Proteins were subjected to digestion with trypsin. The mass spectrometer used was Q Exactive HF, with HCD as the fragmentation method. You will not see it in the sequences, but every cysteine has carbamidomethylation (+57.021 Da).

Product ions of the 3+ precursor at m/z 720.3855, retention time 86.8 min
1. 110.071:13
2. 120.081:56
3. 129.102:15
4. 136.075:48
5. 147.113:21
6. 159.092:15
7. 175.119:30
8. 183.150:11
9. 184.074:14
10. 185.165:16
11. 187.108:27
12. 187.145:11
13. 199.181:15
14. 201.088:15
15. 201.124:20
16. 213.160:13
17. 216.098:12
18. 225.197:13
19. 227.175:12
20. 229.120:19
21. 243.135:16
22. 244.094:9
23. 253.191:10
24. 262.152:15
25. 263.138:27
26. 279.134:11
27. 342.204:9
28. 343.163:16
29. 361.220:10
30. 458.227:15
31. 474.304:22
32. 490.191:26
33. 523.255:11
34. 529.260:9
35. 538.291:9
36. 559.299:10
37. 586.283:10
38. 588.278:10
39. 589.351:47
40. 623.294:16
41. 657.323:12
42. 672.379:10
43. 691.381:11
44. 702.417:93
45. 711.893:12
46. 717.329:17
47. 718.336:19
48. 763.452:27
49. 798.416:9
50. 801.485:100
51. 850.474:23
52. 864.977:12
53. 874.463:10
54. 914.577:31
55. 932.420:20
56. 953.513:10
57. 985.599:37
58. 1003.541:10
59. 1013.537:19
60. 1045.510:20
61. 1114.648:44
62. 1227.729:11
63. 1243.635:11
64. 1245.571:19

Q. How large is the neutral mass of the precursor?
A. Take the m/z, subtract 1.00728, multiply what remains by 3, and you get 2158.135 Da.

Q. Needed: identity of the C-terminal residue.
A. R, arginine.

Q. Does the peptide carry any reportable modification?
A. Yes. Present: oxidation on M4.

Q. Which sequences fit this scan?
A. DVQM(+15.99)VQSQIEAIVLDLVSR
Conf.: 99%

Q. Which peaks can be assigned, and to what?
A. y1 at 175.119 | internal-IV-28 at 185.165 | a2 at 187.108 | internal-EA at 201.088 | internal-IV at 213.160 | internal-QS at 216.098 | internal-IE at 243.135 | y2 at 262.152 | b3 at 343.163 | y3 at 361.220 | internal-SQIE at 458.227 | y4 at 474.304 | b4 at 490.191 | y6 at 702.417 | b6 at 717.329 | y7 at 801.485 | y8 at 914.577 | b8 at 932.420 | y9 at 985.599 | b9 at 1045.510 | y10 at 1114.648 | y11 at 1227.729 | b11 at 1245.571
Likely also present: VEITCTIVTEYSGGTFLLR (3+, m/z 720.37): b2 at 229.120 | b3 at 342.204 | y7 at 763.452 | y8 at 850.474 | y9 at 1013.537 | y11 at 1243.635